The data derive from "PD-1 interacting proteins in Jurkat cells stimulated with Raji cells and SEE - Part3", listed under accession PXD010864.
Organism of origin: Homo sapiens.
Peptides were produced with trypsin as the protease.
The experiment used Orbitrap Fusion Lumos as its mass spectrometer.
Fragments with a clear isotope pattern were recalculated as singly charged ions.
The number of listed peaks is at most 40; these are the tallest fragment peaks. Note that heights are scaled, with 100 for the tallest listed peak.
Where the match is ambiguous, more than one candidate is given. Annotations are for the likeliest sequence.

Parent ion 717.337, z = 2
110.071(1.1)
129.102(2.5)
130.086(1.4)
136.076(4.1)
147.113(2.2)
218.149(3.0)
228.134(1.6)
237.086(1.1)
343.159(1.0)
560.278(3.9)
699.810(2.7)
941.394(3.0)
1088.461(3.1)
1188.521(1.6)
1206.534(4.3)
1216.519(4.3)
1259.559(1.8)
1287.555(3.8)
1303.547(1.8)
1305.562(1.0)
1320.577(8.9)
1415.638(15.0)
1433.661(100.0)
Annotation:
129.10 y1-H2O
130.09 y1-NH3
136.08 imm Y
147.11 y1
218.15 y2
228.13 b2
343.16 b3
941.39 b8
1088.46 b9
1188.52 y10-H2O
1206.53 y10
1216.52 b10
1259.56 a11
1287.56 b11
1303.55 y11-NH3
1320.58 y11
1433.66 p
Top hit: LNDGNEYLFQAK and a sodium ion in place of a proton (+21.982 Da), position not fixed by the fragments
Est. probability: 90%
Taxon: Homo sapiens